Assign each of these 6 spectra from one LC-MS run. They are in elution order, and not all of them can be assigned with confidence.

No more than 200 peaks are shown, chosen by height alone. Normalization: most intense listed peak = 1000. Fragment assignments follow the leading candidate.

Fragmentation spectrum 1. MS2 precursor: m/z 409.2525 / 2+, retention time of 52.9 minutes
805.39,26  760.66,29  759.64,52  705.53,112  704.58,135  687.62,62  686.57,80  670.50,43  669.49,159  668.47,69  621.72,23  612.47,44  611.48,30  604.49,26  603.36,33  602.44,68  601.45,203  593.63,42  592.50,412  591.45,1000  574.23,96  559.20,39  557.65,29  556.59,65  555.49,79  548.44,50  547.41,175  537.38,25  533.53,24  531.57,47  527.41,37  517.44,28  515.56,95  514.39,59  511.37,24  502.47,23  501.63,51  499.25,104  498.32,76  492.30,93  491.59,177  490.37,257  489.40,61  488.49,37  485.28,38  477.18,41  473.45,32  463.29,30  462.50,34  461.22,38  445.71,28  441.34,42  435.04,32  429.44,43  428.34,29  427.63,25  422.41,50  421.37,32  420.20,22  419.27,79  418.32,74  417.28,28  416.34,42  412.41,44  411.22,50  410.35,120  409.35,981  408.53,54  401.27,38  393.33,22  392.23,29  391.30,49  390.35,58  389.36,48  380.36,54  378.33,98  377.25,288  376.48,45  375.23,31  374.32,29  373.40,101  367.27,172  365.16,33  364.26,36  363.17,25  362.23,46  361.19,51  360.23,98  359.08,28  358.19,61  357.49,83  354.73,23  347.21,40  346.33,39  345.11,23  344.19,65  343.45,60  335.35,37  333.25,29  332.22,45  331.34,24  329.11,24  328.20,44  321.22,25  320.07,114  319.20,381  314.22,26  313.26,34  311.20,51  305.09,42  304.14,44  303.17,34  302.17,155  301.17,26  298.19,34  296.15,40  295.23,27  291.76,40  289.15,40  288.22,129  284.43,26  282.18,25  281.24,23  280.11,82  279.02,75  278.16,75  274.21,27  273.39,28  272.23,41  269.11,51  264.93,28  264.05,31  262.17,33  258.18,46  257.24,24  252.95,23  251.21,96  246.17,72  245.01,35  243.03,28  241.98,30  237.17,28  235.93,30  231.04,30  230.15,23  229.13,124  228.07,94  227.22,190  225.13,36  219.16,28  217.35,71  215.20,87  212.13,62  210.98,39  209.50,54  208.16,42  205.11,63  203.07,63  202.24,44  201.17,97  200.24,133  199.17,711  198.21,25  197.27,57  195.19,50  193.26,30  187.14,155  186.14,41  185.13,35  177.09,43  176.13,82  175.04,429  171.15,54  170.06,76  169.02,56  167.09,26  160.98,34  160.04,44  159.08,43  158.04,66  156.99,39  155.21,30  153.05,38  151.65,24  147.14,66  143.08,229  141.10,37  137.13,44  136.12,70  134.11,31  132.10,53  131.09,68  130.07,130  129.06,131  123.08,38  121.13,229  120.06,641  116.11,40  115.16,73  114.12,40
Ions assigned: 175.04 y1 +R | 246.17 y2 +A | 377.25 y3 +M | 490.37 y4 +L | 591.45 y5 +T | 704.58 y6 +L | 227.22 b2 +LL | 441.34 b4 +TL | 360.23 y3-NH3 | 199.17 a2 | 378.33 y3 M+1 | 592.50 y5 M+1
Best hit: LLTLMAR 0.95
Modified residues: none
Taxon: Methylorubrum extorquens

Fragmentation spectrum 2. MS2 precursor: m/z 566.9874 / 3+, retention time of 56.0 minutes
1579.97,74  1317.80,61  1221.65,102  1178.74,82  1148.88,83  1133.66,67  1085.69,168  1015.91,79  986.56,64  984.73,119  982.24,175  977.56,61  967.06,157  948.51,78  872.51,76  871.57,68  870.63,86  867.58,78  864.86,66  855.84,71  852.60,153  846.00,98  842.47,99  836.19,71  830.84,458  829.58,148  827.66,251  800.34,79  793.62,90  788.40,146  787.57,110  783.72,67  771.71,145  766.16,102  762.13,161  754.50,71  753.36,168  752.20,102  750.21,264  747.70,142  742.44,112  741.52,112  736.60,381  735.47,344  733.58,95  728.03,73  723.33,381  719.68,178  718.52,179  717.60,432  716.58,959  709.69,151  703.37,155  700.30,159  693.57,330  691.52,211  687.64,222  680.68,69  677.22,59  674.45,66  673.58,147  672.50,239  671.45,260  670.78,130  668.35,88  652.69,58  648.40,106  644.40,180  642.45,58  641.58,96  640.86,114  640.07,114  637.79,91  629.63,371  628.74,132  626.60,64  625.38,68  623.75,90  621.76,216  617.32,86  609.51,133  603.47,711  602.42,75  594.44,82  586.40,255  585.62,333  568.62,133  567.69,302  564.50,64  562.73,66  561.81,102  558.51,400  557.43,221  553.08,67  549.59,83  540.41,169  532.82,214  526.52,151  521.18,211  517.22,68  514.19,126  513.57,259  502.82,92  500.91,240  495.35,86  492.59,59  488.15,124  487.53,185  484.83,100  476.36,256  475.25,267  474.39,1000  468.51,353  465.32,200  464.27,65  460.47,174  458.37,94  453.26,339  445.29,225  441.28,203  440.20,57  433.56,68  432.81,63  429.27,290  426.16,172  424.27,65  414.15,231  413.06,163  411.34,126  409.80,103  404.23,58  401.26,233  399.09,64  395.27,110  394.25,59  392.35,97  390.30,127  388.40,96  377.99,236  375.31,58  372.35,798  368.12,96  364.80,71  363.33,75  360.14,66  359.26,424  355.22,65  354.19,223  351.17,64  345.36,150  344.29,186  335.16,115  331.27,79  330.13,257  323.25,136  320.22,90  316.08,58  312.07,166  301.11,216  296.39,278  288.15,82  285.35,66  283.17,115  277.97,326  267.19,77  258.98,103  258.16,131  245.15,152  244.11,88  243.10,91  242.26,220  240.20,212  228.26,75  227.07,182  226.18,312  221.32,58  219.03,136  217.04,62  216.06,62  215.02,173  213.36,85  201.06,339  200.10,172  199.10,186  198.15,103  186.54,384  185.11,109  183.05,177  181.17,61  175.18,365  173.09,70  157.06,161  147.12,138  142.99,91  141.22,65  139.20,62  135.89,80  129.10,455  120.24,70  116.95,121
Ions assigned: 147.12 y1 +K | 277.97 y2 +M | 474.39 y4 +PV | 603.47 y5 +E | 716.58 y6 +L | 829.58 y7 +L | 629.63 y12²⁺ | 693.57 y13²⁺ +Q | 750.21 y14²⁺ +L | 201.06 b2 +EA | 870.63 b9 | 492.59 b10²⁺ +L | 129.10 y1-H2O | 424.27 b4-H2O | 173.09 a2 | 475.25 y4 M+1 | 717.60 y6 M+1
Best hit: EALQKGGSVLLEPVMK 0.99
Modified residues: none
Taxon: Methylorubrum extorquens

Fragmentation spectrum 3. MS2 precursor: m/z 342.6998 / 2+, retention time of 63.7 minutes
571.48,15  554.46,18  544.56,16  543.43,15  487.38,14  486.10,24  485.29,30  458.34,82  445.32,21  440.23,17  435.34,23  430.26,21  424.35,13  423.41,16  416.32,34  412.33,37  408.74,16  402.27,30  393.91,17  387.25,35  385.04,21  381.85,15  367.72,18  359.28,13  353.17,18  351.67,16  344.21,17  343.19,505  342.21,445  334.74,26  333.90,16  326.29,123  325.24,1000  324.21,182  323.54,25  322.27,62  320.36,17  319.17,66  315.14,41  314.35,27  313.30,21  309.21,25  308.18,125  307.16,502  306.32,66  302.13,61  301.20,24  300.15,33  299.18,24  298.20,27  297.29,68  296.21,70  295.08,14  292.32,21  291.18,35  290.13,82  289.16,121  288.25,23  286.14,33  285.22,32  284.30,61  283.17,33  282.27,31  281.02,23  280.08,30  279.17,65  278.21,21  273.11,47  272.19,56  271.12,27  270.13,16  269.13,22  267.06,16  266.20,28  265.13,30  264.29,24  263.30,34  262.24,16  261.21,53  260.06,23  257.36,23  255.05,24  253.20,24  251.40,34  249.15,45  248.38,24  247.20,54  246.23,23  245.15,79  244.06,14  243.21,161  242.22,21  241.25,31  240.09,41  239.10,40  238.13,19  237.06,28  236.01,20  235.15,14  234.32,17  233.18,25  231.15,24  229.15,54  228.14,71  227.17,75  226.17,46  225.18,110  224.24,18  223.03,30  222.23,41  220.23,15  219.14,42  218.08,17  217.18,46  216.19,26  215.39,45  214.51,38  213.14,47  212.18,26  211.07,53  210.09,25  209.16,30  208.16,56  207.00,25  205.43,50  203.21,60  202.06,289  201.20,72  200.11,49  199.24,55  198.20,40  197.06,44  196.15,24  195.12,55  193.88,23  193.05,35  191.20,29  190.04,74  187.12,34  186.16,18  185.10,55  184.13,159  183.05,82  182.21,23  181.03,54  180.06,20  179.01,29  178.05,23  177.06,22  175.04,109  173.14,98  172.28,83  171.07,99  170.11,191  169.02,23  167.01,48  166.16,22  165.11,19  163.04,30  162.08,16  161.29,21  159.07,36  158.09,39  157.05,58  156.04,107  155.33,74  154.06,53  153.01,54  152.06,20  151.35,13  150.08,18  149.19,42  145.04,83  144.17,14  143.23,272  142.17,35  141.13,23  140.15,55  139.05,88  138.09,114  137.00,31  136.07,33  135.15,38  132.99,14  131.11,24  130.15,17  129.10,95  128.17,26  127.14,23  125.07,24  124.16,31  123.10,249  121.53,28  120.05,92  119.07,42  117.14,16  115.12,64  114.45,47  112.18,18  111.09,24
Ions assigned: none
Best hit: no confident match

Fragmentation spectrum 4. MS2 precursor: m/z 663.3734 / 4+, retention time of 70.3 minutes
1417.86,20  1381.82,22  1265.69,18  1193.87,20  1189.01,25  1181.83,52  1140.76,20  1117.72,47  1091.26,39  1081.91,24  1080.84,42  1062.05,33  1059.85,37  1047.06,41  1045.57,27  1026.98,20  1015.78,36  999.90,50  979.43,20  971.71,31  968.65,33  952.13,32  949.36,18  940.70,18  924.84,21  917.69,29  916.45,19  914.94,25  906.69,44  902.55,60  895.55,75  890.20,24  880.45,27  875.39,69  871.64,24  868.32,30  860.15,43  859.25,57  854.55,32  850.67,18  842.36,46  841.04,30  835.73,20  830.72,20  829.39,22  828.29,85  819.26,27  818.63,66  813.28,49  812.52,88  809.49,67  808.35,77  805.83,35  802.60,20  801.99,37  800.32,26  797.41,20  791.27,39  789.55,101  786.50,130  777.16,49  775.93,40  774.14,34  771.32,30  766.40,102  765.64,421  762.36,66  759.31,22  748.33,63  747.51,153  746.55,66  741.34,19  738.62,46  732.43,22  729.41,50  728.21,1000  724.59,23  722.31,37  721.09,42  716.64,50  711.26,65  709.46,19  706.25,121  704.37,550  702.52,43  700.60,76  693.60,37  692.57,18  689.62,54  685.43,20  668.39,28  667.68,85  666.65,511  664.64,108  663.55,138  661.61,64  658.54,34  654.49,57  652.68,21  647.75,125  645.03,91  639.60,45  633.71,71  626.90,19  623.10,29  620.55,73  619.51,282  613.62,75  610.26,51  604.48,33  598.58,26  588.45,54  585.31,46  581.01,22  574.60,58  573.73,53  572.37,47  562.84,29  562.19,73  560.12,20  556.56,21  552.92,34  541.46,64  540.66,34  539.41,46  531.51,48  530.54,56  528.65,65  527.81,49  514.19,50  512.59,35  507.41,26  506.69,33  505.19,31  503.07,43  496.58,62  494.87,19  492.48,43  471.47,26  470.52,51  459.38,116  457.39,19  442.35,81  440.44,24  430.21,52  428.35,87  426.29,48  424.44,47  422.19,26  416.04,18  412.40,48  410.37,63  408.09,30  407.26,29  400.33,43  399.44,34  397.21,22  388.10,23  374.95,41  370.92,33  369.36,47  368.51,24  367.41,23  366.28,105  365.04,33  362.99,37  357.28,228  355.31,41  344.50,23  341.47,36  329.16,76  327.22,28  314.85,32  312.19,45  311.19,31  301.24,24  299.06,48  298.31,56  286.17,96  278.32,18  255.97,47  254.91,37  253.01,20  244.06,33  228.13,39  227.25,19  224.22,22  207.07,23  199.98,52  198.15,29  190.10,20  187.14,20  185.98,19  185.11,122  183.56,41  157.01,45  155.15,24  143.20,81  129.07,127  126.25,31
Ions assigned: 619.51 y5 | 747.51 y6 +K | 459.38 y8²⁺ +VA | 647.75 y19³⁺ | 704.37 y21³⁺ +IG | 728.21 y22³⁺ +A | 765.64 y23³⁺ +L | 789.55 y24³⁺ +A | 286.17 b3 +LGD | 357.28 b4 +A | 541.46 b6 +LA | 654.49 b7 +I | 143.20 a2 | 442.35 a5 | 812.52 a9 | 620.55 y5 M+1 | 748.33 y6 M+1
Best hit: LGDALAIGEPVRAGGTIAAVAKPEFAR 0.85
Modified residues: none
Taxon: Methylorubrum extorquens

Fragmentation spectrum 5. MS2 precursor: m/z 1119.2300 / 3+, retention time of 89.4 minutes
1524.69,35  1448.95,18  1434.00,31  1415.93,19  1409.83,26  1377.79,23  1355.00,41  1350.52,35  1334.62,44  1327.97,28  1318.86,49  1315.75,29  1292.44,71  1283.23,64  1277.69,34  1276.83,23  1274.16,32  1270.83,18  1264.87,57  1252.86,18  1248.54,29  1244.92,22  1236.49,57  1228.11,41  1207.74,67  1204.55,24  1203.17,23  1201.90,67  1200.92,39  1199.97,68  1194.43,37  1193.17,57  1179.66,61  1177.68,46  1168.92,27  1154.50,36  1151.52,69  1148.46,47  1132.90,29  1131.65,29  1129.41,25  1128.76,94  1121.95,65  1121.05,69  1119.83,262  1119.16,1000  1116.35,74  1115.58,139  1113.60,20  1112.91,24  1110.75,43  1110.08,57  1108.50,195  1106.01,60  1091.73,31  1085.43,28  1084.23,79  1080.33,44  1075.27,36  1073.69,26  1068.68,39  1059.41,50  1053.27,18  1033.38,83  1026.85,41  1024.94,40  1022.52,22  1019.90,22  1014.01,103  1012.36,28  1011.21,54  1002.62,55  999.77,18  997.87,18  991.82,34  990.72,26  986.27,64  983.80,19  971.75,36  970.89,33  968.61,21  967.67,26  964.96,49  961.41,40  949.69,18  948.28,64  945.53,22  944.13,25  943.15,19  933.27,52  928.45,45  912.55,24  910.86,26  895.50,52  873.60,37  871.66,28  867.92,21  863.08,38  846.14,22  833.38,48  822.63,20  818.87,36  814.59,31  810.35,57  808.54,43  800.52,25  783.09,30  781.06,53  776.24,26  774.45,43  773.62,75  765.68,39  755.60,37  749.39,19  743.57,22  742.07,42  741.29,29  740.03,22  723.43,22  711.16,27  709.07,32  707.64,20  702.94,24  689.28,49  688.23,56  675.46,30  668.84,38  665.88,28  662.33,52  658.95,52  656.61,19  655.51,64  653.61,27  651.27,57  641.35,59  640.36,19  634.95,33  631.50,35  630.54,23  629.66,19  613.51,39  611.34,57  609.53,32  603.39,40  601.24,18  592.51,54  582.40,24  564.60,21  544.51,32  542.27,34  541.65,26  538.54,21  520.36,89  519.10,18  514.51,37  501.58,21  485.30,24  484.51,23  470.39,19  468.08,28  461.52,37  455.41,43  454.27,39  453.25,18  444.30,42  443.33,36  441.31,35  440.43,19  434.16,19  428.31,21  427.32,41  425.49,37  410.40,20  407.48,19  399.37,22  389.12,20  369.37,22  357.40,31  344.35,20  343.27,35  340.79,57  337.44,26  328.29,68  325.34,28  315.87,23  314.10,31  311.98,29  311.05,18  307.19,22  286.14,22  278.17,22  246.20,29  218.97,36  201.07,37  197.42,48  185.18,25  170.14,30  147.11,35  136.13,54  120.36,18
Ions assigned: none
Best hit: no reliable match

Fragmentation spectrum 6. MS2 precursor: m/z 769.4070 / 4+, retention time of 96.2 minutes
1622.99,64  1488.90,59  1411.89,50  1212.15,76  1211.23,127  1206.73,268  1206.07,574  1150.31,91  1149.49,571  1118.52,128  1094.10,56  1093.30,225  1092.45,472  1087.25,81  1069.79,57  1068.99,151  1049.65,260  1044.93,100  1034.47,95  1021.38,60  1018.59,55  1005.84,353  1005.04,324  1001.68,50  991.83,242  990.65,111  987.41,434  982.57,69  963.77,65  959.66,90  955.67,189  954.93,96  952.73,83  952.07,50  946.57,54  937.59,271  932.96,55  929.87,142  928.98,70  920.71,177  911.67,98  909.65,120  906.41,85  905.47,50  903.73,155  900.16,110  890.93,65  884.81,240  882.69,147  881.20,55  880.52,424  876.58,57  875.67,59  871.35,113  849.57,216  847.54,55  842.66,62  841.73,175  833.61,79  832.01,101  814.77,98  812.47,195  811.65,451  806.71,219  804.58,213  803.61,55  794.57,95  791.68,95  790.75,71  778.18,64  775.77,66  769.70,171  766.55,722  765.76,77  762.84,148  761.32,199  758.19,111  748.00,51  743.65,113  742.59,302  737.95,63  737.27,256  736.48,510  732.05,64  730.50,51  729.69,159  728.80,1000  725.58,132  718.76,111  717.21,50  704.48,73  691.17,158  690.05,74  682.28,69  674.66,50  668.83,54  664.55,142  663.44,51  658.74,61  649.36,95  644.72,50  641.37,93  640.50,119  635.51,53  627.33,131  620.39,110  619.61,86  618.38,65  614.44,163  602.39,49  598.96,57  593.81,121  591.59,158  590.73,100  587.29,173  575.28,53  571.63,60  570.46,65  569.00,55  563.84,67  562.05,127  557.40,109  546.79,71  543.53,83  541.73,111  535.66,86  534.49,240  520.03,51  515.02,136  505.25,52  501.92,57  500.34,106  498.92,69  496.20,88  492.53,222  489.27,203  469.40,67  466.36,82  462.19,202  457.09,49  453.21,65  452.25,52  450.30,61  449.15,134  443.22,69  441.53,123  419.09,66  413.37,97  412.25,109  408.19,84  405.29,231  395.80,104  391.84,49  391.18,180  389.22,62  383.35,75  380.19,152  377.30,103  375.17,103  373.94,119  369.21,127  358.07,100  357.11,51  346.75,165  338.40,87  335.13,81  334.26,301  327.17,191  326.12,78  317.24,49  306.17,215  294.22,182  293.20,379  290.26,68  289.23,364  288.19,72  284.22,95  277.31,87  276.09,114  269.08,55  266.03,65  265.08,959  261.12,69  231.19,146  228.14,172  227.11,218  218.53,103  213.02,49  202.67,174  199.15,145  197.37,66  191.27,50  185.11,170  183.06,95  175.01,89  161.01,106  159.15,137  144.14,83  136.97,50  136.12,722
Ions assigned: none
Best hit: no confident match

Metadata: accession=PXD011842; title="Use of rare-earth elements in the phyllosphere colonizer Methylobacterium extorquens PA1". The sample material stems from Methylorubrum extorquens PA1. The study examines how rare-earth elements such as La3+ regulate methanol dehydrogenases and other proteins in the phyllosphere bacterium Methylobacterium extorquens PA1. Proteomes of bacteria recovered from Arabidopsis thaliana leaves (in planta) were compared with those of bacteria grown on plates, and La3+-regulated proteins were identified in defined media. The sample: strain: PA1; material: bacterial cells. For digestion, trypsin was used. Acquisition: HCD on Orbitrap Fusion. The fragment scans are low resolution (about ±0.5 m/z).